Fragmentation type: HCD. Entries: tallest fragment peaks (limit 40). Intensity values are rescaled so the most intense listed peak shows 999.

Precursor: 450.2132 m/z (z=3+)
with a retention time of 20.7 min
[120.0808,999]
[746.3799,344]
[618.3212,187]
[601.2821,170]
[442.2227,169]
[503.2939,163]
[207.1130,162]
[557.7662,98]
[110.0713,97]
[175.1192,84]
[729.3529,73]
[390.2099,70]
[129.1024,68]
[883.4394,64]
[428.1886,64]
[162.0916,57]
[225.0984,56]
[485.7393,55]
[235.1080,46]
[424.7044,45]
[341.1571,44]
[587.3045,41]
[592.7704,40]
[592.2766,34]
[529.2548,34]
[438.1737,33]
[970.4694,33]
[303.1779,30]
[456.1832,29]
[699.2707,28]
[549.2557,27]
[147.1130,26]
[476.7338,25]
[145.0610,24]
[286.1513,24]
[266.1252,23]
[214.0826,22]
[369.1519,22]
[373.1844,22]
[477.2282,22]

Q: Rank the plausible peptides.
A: FSGSSHQDLSQR
Posterior probability: 99%

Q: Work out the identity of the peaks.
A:
y1: 175.1192
y2: 303.1779
y3: 390.2099
y4: 503.2939
y5: 618.3212
y6: 746.3799
y7: 883.4394
y7²⁺: 442.2227
y8: 970.4694
y8²⁺: 485.7393
y9²⁺: 529.2548
y10²⁺: 557.7662
y11²⁺: 601.2821
b2: 235.1080
y2-NH3: 286.1513
y3-NH3: 373.1844
y6-NH3: 729.3529
y8-H2O²⁺: 476.7338
y8-NH3²⁺: 477.2282
y10-NH3²⁺: 549.2557
y11-H2O²⁺: 592.2766
y11-NH3²⁺: 592.7704
a2: 207.1130
int(SG): 145.0610
int(SH): 225.0984
int(HQ): 266.1252
int(GSSH): 369.1519
immonium H: 110.0713
immonium F: 120.0808

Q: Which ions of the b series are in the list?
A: b2.

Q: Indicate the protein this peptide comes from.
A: Ribose-phosphate pyrophosphokinase 2 (PRPS2, P11908), residues 7 to 18.